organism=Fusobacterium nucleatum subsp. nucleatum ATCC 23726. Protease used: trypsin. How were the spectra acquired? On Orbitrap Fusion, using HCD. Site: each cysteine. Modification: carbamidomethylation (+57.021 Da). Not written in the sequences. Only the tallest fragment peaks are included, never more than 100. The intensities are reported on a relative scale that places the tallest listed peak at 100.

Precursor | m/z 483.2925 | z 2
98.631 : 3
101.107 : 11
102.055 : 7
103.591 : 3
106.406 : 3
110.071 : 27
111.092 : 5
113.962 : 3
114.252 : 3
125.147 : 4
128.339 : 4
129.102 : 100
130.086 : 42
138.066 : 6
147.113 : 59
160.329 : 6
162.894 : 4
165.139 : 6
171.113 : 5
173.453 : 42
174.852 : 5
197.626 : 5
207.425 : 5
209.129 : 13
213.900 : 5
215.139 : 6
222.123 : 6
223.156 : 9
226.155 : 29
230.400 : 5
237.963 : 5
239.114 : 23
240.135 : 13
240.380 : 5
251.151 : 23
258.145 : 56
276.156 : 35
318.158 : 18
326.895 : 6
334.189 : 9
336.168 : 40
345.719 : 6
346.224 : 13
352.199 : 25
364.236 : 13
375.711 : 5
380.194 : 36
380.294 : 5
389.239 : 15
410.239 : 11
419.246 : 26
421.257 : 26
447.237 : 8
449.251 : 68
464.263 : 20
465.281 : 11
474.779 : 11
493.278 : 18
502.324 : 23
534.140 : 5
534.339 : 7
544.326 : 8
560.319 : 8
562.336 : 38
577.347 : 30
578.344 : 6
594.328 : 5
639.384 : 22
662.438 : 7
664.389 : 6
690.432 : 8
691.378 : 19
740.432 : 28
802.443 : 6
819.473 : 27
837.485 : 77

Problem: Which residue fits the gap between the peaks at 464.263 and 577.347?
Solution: A gap of 113.084 fits leucine or isoleucine (L/I), residue mass 113.084.

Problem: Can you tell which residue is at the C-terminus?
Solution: It is lysine (K).

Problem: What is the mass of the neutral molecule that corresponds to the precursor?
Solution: It comes to 964.570 Da, via (m/z − 1.00728) × 2.

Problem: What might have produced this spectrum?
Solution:
  KPTHLIEK - very high

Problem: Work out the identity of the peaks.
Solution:
147.113	y1
276.156	y2
389.239	y3
502.324	y4
639.384	y5
740.432	y6
837.485	y7
419.246	y7(2+)
226.155	b2
464.263	b4
577.347	b5
690.432	b6
345.719	b6(2+)
819.473	b7
410.239	b7(2+)
129.102	y1-18
130.086	y1-17
258.145	y2-18
209.129	b2-17
447.237	b4-17
560.319	b5-17
802.443	b7-17
101.107	a1
662.438	a6
474.779	precursor-17(2+)
223.156	internal-HL-28
239.114	internal-TH
251.151	internal-HL
318.158	internal-PTH-18
334.189	internal-THL-18
336.168	internal-PTH
352.199	internal-THL
364.236	internal-HLI
449.251	internal-PTHL
465.281	internal-THLI
493.278	internal-HLIE
562.336	internal-PTHLI
691.378	internal-PTHLIE
102.055	immonium E
110.071	immonium H

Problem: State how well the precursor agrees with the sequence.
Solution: A theoretical m/z of 483.2926 puts the error at -0.1 ppm.